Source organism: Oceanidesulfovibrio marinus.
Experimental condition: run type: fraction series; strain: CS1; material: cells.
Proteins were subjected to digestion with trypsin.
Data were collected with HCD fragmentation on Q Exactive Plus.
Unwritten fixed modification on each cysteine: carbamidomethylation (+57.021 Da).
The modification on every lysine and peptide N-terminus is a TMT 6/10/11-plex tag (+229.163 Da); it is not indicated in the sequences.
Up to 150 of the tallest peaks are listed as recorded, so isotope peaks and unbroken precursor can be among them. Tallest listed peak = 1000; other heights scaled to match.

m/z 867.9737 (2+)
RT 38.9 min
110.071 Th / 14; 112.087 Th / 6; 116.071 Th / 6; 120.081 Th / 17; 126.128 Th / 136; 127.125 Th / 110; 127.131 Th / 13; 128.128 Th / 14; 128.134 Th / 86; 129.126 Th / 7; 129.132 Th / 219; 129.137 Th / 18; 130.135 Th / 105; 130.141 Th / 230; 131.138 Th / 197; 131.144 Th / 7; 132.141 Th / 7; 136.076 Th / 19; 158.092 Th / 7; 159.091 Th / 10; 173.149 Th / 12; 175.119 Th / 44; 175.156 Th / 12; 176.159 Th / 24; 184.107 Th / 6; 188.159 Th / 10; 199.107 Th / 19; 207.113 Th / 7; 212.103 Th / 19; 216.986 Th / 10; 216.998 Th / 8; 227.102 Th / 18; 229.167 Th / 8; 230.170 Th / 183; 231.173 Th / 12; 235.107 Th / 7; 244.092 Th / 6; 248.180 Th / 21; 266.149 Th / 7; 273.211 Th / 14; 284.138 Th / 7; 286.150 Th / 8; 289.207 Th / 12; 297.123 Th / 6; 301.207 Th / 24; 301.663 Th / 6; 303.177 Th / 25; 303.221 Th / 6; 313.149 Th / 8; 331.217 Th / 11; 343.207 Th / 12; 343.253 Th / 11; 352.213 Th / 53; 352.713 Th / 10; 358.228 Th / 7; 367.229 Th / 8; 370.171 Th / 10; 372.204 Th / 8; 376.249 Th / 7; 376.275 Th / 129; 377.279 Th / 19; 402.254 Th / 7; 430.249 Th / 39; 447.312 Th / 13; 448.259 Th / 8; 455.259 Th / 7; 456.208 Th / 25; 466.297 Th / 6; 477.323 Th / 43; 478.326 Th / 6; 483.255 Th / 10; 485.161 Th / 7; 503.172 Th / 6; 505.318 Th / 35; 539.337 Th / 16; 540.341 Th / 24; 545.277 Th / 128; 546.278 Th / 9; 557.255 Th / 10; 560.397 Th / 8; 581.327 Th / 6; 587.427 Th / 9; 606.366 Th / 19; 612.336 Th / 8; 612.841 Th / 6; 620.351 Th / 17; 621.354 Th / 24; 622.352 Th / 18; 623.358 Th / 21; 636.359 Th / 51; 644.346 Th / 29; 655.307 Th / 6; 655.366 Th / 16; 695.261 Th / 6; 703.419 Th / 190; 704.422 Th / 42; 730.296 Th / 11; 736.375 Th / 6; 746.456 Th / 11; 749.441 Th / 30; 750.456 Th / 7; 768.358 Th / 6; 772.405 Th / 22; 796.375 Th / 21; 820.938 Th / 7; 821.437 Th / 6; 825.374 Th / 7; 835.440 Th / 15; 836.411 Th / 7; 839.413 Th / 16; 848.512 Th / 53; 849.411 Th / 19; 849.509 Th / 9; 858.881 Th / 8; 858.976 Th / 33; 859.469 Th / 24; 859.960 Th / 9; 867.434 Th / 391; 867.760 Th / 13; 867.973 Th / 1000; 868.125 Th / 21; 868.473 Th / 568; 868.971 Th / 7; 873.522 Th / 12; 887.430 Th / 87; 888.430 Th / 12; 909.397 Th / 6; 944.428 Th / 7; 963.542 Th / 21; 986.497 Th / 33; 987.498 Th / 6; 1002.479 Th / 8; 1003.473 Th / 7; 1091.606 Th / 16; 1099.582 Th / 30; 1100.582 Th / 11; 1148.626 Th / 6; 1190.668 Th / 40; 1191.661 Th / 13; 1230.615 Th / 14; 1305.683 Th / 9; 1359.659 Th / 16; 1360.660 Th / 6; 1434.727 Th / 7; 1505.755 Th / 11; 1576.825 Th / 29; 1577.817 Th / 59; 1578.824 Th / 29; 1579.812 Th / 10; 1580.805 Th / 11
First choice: AEDVQDVIMEK
Match confidence: near certain
Mods: only the fixed ones
Chemical formula: C69[13C]8H129N15[15N]2O25S
Intensity explained: 66%
Explained peaks:
mz,ion
376.28,y1
505.32,y2
636.36,y3
749.44,y4
848.51,y5
963.54,y6
1091.61,y7
1190.67,y8
1305.68,y9
1434.73,y10
301.21,b1
430.25,b2
545.28,b3
644.35,b4
772.41,b5
887.43,b6
986.50,b7
1099.58,b8
1230.62,b9
1359.66,b10
273.21,a1
402.25,a2
867.97,prec^2
230.17,whole tag
126.13,tag reporter
127.13,tag reporter
127.13,tag reporter
128.13,tag reporter
128.13,tag reporter
129.13,tag reporter
129.13,tag reporter
129.14,tag reporter
130.14,tag reporter
130.14,tag reporter
131.14,tag reporter
131.14,tag reporter
132.14,tag reporter 13C
231.17,whole tag 13C
377.28,y1 13C
546.28,b3 13C
849.51,y5 13C
868.47,prec^2 13C
868.97,prec^2 13C2
888.43,b6 13C
987.50,b7 13C
1100.58,b8 13C
1360.66,b10 13C